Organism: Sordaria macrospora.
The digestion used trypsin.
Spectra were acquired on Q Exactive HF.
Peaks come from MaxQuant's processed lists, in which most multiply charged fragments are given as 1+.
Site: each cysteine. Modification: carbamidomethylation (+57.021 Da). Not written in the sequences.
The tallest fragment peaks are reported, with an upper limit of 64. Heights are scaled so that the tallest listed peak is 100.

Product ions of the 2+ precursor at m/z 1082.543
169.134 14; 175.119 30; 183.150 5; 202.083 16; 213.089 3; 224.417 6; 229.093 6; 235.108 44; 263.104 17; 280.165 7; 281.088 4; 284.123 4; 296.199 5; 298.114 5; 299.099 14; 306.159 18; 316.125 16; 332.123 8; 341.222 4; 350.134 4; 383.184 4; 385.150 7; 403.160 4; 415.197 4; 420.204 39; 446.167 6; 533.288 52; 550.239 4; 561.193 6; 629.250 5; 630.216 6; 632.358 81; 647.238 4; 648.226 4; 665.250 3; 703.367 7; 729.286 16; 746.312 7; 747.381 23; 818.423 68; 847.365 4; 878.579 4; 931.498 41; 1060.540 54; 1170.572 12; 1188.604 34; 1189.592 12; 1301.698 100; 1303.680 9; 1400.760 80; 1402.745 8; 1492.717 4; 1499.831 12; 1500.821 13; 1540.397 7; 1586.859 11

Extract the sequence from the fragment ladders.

The precursor's neutral mass is 2163.071 Da, given m/z 1082.543 and charge 2+.

y series read C-terminus first; origin at water plus a proton (19.018):
y1 175.119: +156.101 = R
y2 306.159: +131.040 = M
y3 420.204: +114.045 = N
y4 533.288: +113.084 = L/I
y5 632.358: +99.070 = V
y6 747.381: +115.023 = D
y7 818.423: +71.042 = A
y8 931.498: +113.075 = L/I
y9 1060.540: +129.042 = E
y10 1188.604: +128.064 = Q
y11 1301.698: +113.094 = L/I
y12 1400.760: +99.062 = V
y13 1499.831: +99.071 = V
y14 1586.859: +87.028 = S
The last y ion falls 577.22 short of MH+, which corresponds to a stretch that the mass alone does not identify

In the b series, reading runs from the N-terminus and begins at a proton (1.007):
b2 263.104: +262.097 = a gap (could be D + F, or M + M, in either order)
b3 350.134: +87.030 = S
b(n) 665.250: +315.116 = a gap (could be E + W, in either order)

The complement of y 1586.859 lies 228.09 from b 350.134: a gap (could be D + L/I, or E + V, or M + P, or N + N, in either order)

From these steps alone: [262.097 Da]S[228.09 Da]SVVLQELADVLNMR. I and L are not distinguished.

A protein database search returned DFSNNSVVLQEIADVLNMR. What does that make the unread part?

262.097 Da is DF, whose residues add up to 262.095.
228.09 Da is NN, whose residues add up to 228.086.
The whole peptide comes to 2163.063 Da, against 2163.071 measured.

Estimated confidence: very strong
What each peak is:
y11	1301.698
y5	632.358
y12	1400.760
y7	818.423
y9	1060.540
y4	533.288
a2	235.108
y8	931.498
y3	420.204
y10	1188.604
y1	175.119
y6	747.381
y2	306.159
b2	263.104
int. SN	202.083
int. SNN	316.125
y13	1499.831
y14	1586.859
b3-H2O	332.123
b7-H2O	746.312
b5-NH3	561.193
int. NN	229.093
b4-H2O	446.167
int. SNN-H2O	298.114
b3	350.134
b6-H2O	647.238
int. SNNS	403.160
int. NNSV	415.197
b6-NH3	648.226
b6	665.250